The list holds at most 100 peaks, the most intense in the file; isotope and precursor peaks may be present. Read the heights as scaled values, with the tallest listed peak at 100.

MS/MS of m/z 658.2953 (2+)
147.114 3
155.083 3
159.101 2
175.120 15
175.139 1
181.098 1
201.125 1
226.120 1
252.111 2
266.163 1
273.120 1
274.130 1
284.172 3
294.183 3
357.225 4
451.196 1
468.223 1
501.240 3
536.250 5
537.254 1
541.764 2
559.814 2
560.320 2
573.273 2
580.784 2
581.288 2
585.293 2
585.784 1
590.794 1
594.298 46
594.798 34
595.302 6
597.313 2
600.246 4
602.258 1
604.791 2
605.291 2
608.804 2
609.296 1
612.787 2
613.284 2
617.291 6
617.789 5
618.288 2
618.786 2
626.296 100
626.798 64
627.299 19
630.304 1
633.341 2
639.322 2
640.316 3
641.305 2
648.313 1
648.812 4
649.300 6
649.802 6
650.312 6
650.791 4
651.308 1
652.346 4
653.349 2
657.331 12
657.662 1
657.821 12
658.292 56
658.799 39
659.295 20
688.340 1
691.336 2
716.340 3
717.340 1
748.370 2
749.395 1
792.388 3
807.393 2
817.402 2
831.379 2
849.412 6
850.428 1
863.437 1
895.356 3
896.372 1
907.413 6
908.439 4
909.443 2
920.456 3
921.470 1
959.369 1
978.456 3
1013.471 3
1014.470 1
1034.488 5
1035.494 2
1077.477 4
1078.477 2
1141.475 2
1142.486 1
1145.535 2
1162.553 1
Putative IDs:
- ISRPM(ox)DM(ox)YDR (0.90)
Formula: C53H86N16O19S2; Monoisotopic mass: 1314.5697 Da; Precursor mass error: +4.9 ppm; Intensity explained: 58%; From protein: YLP motif-containing protein 1 (YLPM1, P49750); Position in protein: 1293-1302; Organism: Homo sapiens
Ions assigned: y1 175.120, y4 600.246, y7 959.369, b2 201.125, b3 357.225, b6 716.340, b9 1141.475, y2-17 273.120, y4-64 536.250, b6-64 652.346, b9-64 1077.477, precursor-64^2 626.296, precursor-18^2 649.300, precursor^2 658.292, y4-64 M+1 537.254, precursor-64^2 M+1 626.798, precursor-64^2 M+2 627.299, precursor-18^2 M+1 649.802, b6-64 M+1 653.349, precursor^2 M+1 658.799, precursor^2 M+2 659.295, b6 M+1 717.340, b9-64 M+1 1078.477, b9 M+1 1142.486

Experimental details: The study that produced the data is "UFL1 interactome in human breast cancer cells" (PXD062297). The sample under study is from Homo sapiens. Recorded for this sample: strain: MDA-MB-231; material: cells; genotype: stable expression of Flag-UFL1; treatment: MG132; anti-Flag pull-down of Flag-UFL1; time: 6 h MG132; extract: anti-Flag immunoprecipitate, in-gel tryptic digest. The protease used was trypsin. Measured on Q Exactive (HCD).